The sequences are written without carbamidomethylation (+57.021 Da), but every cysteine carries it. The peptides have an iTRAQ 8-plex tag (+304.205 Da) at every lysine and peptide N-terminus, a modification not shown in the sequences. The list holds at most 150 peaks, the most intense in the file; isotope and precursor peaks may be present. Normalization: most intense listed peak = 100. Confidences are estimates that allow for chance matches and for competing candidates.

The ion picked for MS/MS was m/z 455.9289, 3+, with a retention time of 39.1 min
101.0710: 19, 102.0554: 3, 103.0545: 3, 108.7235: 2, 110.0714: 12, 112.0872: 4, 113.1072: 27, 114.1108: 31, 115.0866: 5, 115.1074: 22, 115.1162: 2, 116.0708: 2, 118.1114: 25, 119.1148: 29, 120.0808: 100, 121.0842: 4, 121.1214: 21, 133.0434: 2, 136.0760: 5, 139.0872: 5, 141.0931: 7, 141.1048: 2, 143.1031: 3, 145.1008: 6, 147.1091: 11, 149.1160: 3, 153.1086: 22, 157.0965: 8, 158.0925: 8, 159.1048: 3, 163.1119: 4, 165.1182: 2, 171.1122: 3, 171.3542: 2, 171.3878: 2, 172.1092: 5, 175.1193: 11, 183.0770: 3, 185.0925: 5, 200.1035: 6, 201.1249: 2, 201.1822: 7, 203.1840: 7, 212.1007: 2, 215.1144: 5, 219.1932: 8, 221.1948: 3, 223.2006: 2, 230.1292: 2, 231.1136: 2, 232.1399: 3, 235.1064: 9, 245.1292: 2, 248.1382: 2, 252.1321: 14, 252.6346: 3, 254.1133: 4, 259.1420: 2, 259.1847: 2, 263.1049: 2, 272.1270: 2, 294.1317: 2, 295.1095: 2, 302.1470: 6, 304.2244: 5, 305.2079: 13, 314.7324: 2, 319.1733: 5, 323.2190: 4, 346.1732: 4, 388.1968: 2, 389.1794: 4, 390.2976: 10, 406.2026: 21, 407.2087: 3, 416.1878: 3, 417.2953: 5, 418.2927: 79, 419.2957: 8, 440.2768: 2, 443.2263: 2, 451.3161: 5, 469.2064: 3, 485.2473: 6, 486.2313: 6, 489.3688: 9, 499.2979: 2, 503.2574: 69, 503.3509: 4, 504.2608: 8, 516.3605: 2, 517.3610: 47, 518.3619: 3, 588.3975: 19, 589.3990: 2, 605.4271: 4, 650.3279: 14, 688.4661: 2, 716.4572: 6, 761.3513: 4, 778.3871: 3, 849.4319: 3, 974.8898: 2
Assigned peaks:
y1	175.1193
y2	232.1399
y3	319.1733
y4	406.2026
y5	503.2574
y5^2+	252.1321
y6	650.3279
y7	778.3871
y8	849.4319
b1	418.2927
b2	517.3610
b3	588.3975
b4	716.4572
y1-NH3	158.0925
y2-NH3	215.1144
y3-NH3	302.1470
y4-H2O	388.1968
y4-NH3	389.1794
y5-H2O	485.2473
y5-NH3	486.2313
y7-NH3	761.3513
a1	390.2976
a2	489.3688
a4	688.4661
internal-PS-CO	157.0965
internal-VA	171.1122
internal-AQ-CO	172.1092
internal-PS	185.0925
internal-AQ	200.1035
internal-FP	245.1292
imm. Q	101.0710
imm. R-NH3	112.0872
tag reporter	113.1072
tag reporter	114.1108
tag reporter	115.1074
tag reporter	115.1162
tag reporter	118.1114
tag reporter	119.1148
tag reporter	121.1214
y5^2+ iso1	252.6346
y4 iso1	407.2087
b1 iso1	419.2957
y5 iso1	504.2608
b2 iso1	518.3619
b3 iso1	589.3990
Ranked matches:
* LVAQFPSSGR (prob. 0.99)
PTMs: only the fixed ones | Formula: C54[13C]7H100N17[15N]O17 | Precursor mass error: -5.1 ppm | Intensity explained: 64% | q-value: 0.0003 | Precursor neutral mass: 1364.765 Da

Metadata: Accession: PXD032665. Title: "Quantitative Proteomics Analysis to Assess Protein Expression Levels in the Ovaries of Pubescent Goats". The sample originates from Capra hircus. Sample details: strain: Anhui white goat; material: ovary; itraq mix: prepubertal and pubertal ovaries. Protease: trypsin. The mass spectrometer was Q Exactive HF.